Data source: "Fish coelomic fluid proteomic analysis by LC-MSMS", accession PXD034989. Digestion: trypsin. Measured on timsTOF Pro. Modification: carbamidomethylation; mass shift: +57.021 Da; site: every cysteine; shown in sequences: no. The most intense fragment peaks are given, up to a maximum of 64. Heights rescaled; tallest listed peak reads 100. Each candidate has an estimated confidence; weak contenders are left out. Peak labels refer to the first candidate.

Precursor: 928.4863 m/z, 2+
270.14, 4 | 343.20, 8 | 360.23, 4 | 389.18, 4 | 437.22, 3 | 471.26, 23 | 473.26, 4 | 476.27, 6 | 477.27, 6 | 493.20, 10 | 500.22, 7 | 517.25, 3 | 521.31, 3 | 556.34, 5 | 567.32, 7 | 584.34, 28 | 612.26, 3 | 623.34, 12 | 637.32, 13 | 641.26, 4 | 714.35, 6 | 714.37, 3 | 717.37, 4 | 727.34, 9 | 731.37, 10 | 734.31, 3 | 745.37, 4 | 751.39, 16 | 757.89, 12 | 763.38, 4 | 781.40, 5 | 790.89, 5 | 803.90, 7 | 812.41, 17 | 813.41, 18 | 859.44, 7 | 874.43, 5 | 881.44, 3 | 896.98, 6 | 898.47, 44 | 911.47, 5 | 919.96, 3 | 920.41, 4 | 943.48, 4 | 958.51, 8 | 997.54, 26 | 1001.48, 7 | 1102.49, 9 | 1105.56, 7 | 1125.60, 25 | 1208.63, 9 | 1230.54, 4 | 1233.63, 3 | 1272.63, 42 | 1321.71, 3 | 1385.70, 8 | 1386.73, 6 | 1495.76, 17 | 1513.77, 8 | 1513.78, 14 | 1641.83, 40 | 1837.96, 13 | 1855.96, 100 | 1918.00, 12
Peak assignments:
  476.27 y4+
  623.34 y5+ +F
  751.39 y6+ +Q
  898.47 y7+ +F
  997.54 y8+ +V
  1125.60 y9+ +Q
  1272.63 y10+ +M[+15.9949]
  1385.70 y11+ +I
  1513.77 y12+ +Q
  1641.83 y13+ +Q
  343.20 b3+ +TLQ
  471.26 b4+ +Q
  584.34 b5+ +I
  731.37 b6+ +M[+15.9949]
  859.44 b7+ +Q
  958.51 b8+ +V
  1105.56 b9+ +F
  1233.63 b10+ +Q
  881.44 y7-NH3+
  1208.63 y10-CH4SO+
  1321.71 y11-CH4SO+
  1495.76 y12-H2O+
  812.41 y13-H2O++
  567.32 b5-NH3+
  714.35 b6-NH3+
  556.34 a5+
  919.96 prec-NH3++
  1855.96 prec+
  389.18 int QIM[+15.9949]
  517.25 int QQIM[+15.9949]
Proposed sequence: TLQQIM[+15.9949]QVFQFDTIK (0.99)
Mods: oxidation on M6
Explained intensity: 69%
Cleavages seen: 10 of 14
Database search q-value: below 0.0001
Protein match: Antithrombin-III (serpinc1, A0A8D0D527)
Protein positions: 113-127
Measured neutral mass: 1854.958 Da
Stretches of unproven order: T1-L2, D12-K15